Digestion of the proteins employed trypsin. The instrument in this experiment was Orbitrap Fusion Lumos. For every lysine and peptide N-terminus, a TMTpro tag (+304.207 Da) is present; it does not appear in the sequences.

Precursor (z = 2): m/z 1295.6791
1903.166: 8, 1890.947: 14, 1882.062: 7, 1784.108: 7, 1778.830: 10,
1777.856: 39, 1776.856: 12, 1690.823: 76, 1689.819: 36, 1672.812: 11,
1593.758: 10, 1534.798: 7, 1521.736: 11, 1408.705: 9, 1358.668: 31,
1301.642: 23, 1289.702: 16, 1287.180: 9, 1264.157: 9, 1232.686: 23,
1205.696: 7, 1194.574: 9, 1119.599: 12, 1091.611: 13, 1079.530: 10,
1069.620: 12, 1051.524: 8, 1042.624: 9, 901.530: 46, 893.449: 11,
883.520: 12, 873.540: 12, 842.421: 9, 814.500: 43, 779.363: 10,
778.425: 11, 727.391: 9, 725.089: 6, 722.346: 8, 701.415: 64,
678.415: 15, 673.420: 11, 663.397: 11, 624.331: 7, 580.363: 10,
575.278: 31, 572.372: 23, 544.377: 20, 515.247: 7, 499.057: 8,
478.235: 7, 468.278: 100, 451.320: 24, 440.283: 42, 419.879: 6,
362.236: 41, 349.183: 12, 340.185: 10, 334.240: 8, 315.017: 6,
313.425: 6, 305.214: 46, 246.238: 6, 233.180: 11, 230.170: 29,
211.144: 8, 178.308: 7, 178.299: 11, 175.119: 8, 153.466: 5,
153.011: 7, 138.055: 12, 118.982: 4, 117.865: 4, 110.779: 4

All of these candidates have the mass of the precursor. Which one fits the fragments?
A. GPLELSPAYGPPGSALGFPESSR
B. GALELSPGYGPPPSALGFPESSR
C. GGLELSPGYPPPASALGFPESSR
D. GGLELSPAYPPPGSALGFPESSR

Final answer: A, GPLELSPAYGPPGSALGFPESSR. b and y ions that find a matching peak: 18 for A, 8 for B, 7 for C and 9 for D.

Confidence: near certain, 99%
Peak assignments: 701.415 b4+, 305.214 intact tag, 901.530 b6+, 814.500 b5+, 362.236 b1+, 1689.819 y17+, 1358.668 y14+, 575.278 y5+, 1232.686 b9+, 572.372 b3+, 1301.642 y13+, 544.377 a3+, 1289.702 b10+, 349.183 y3+, 1069.620 b8+, 883.520 b6-H2O+, 1776.856 y18+, 873.540 a6+, 673.420 a4+, 1521.736 y15+, 779.363 y7+, 340.185 internal PLE, 211.144 internal PL, 722.346 y6+, 175.119 y1+, 334.240 a1+